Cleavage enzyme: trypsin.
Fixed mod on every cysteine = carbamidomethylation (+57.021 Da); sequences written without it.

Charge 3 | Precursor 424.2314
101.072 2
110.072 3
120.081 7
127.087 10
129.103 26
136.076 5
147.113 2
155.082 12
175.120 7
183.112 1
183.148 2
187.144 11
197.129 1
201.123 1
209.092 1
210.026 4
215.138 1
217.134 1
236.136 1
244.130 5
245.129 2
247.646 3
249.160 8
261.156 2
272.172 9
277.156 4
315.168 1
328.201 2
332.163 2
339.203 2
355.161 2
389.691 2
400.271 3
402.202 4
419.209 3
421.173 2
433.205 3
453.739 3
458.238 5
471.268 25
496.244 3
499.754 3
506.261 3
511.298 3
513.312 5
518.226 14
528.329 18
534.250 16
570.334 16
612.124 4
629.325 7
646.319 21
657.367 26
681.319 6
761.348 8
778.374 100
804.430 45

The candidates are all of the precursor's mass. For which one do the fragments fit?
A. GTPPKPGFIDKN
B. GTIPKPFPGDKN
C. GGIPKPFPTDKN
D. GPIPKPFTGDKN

(D)

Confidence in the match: 99%
Fragment assignments: immonium F at 120.08 | a2 at 127.09 | b2 at 155.08 | y2-NH3 at 244.13 | y2 at 261.16 | y7++ at 389.69 | internal TGDK at 402.20 | internal FTGD at 421.17 | y4 at 433.21 | y8++ at 453.74 | internal PFTGD at 518.23 | y5 at 534.25 | internal PFTGDK at 646.32 | y6 at 681.32 | y7-NH3 at 761.35 | y7 at 778.37